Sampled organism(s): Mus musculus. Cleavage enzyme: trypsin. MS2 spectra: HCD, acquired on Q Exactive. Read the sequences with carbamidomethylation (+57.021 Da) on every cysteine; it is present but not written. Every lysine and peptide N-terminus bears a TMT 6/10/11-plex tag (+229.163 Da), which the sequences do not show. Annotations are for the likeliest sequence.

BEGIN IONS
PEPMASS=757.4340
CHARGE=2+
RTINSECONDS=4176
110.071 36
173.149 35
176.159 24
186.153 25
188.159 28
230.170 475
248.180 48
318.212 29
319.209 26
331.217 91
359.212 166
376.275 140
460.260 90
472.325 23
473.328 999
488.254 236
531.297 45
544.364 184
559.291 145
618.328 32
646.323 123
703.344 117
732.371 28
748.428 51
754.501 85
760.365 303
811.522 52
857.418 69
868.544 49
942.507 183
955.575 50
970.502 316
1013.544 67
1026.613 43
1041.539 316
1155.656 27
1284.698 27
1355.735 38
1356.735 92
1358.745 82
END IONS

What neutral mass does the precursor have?
Evaluating 2 × (m/z − 1.00728) gives 1512.853 Da.

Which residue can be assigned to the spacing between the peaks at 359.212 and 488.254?
The observed gap, 129.042, agrees with the residue mass of glutamate (E), 129.043.

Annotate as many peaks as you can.
intact tag at 230.17; a1 at 331.22; b1 at 359.21; y1 at 376.28; a2 at 460.26; y2 at 473.33; b2 at 488.25; a3 at 531.30; y3 at 544.36; b3 at 559.29; a4 at 618.33; b4 at 646.32; b5 at 703.34; a6 at 732.37; prec-H2O++ at 748.43; y5 at 754.50; b6 at 760.37; y6 at 811.52; b7 at 857.42; y7 at 868.54; a8 at 942.51; y8 at 955.58; b8 at 970.50; a9 at 1013.54; y9 at 1026.61; b9 at 1041.54; y10 at 1155.66

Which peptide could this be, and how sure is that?
EEASGGPLAPK (secure, 99%)

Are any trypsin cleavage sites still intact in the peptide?
Missed sites: 0.

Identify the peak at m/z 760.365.
At m/z 760.365: b6, corresponding to the first 6 residues (EEASGG), charge 1+.

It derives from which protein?
Vasodilator-stimulated phosphoprotein (Vasp, P70460), residues 238 to 248.

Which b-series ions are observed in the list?
b1, b2, b3, b4, b5, b6, b7, b8 and b9.